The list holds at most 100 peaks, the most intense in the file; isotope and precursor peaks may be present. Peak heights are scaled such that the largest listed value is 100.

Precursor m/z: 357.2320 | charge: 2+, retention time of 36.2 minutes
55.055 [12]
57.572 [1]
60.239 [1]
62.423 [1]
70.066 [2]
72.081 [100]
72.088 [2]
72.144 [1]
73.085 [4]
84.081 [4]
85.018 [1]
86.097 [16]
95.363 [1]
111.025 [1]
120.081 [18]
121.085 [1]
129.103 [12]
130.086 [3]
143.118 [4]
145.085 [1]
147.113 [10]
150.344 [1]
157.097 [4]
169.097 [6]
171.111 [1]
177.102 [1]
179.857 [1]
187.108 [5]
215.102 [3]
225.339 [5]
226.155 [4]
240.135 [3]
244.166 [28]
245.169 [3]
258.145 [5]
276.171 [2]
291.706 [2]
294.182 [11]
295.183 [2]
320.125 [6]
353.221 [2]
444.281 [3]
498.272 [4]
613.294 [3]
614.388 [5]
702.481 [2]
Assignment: VGLSIPK
Conf.: 98%
Chemical formula: C33H60N8O9 | Explained intensity: 68% | Cleavages seen: 5 of 6 | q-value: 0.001 | Species: Streptomyces peucetius | Neutral mass: 712.449 Da | Stretches of unproven order: S4-I5
Ions assigned:
- imm P, 70.07
- imm V, 72.08
- imm V iso1, 73.09
- imm K-NH3, 84.08
- imm L/I, 86.10
- a2+, 129.10
- y1-NH3+, 130.09
- GL-CO internal, 143.12
- y1+, 147.11
- b2+, 157.10
- GL internal, 171.11
- y2-H2O+, 226.16
- GLS-H2O internal, 240.14
- y2+, 244.17
- y2+ iso1, 245.17
- GLS internal, 258.15
- y4+, 444.28
- y6+, 614.39

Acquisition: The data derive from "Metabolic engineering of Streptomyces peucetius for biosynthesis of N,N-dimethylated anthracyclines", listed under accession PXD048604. The sample was obtained from Streptomyces peucetius subsp. caesius. Proteins were digested with trypsin. MS instrument: Q Exactive HF | fragmentation: HCD.